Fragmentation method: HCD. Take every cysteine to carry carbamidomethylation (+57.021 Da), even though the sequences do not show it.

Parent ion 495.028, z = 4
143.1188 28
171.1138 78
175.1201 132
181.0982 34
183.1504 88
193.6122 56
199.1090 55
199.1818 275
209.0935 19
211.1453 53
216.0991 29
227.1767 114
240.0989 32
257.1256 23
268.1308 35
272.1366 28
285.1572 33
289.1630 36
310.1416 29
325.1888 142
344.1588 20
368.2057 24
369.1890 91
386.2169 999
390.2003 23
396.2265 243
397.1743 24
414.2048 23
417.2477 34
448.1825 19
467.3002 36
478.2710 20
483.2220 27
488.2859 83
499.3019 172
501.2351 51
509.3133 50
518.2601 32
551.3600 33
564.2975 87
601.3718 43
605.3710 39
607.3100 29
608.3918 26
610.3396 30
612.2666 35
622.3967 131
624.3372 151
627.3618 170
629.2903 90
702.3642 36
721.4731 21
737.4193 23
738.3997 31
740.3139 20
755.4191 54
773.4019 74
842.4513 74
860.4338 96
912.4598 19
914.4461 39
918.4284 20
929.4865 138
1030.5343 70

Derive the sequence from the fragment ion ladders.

The precursor ion (m/z 495.028, charge 4+) has a neutral mass of 1976.083 Da.

y series | from C-terminus | start H2O + H+ (19.018):
y1 175.1201: +156.1023 = R
y2 289.1630: +114.0429 = N
y3 386.2169: +97.0539 = P
y4 499.3019: +113.0850 = L/I
y5 627.3618: +128.0599 = Q
y6 755.4191: +128.0573 = Q
y7 842.4513: +87.0322 = S
y8 929.4865: +87.0352 = S
y9 1030.5343: +101.0478 = T
The gap from the last y ion to the whole peptide (MH+) is 946.56, which corresponds to a gap, not read here

b series, N-terminal residue first, counted from a proton (1.007):
b2 227.1767: +226.1694 = maybe L/I + L/I
b(n) 551.3600: +324.1833 = a gap, not read here
b(n) 622.3967: +71.0367 = A

The complement of y 1030.5343 lies 325.17 from b 622.3967: a gap, not read here

Combined: <gap 226.1694><gap 324.1833>A<gap 325.17>TSSQQLPNR. These steps give only the mass of each gap. I and L are not distinguished.

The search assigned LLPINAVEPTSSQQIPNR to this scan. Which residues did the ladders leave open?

- LL: calculated 226.168, observed 226.1694
- PIN: calculated 324.180, observed 324.1833
- VEP: calculated 325.164, observed 325.17
The peptide's calculated mass is 1976.069 Da.

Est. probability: 99%
Matched peaks: 143.1188: internal AV-CO, 171.1138: internal AV, 175.1201: y1, 181.0982: internal PT-H2O, 183.1504: internal LP-CO, 193.6122: y3++, 199.1090: internal PT, 199.1818: a2, 211.1453: internal LP, 216.0991: internal SQ, 227.1767: b2, 257.1256: internal QQ, 272.1366: y2-NH3, 285.1572: internal NAV, 289.1630: y2, 325.1888: internal PIN, 344.1588: internal SQQ, 368.2057: y3-H2O, 369.1890: y3-NH3, 386.2169: y3, 396.2265: internal PINA, 499.3019: y4, 501.2351: internal PTSSQ, 551.3600: b5, 564.2975: y10++, 605.3710: b6-NH3, 610.3396: y5-NH3, 622.3967: b6, 624.3372: internal PINAVE, 627.3618: y5, 629.2903: internal PTSSQQ, 738.3997: y6-NH3, 755.4191: y6, 842.4513: y7, 912.4598: y8-NH3, 929.4865: y8, 1030.5343: y9